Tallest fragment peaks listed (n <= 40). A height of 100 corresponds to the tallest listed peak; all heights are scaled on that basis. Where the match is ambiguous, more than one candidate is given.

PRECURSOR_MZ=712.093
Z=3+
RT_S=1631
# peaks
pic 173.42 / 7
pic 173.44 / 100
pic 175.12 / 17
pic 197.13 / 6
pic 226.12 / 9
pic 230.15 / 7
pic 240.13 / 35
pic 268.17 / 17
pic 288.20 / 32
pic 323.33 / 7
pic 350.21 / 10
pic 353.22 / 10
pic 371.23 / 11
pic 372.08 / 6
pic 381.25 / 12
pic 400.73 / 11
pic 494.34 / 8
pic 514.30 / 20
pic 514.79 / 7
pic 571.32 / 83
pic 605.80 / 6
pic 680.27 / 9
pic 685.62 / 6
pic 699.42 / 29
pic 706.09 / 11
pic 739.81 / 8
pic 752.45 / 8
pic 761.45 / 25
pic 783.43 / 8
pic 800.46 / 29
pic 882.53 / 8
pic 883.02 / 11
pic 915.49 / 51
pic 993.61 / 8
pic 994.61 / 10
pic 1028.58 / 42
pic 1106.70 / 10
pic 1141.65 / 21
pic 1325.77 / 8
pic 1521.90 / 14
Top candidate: EKLNKPVAILLDTKGPEIR (very strong, 99%)
Chemical formula: C96H168N26O28
Monoisotopic mass: 2133.2521 Da
Share of listed intensity explained: 77%
Cleavages seen: 12 of 18
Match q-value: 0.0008
Precursor neutral mass: 2133.257 Da
Order not fixed by the main ion series: E1-L3, N4-K5, P6-V7, A8-I9, P16-E17
Labelled peaks: 571.32 is y5 | 915.49 is y8 | 1028.58 is y9 | 240.13 is b2-H2O | 288.20 is y2 | 699.42 is y6 | 800.46 is y7 | 761.45 is y14++ | 1141.65 is y10 | 514.30 is y4 | 175.12 is y1 | 268.17 is int(PVA) | 1521.90 is y14 | 381.25 is int(PVAI) | 400.73 is y7++ | 706.09 is precursor-H2O+++ | 371.23 is b3 | 350.21 is y6++ | 353.22 is b3-H2O | 1106.70 is b10 | 994.61 is y18-NH3++ | 752.45 is y14-H2O++ | 882.53 is y16++ | 993.61 is b9 | 783.43 is y7-NH3 | 494.34 is int(PVAIL) | 1325.77 is y12 | 514.79 is y9++ | 230.15 is a2 | 197.13 is int(PV)

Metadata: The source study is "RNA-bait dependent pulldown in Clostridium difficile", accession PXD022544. The sample material stems from Clostridioides difficile 630. Sample details: strain: 630; material: cell lysate; extract: RNA-bait pull-down eluate (streptavidin beads). Protease: trypsin. Note that the data were acquired on Orbitrap Fusion with HCD fragmentation.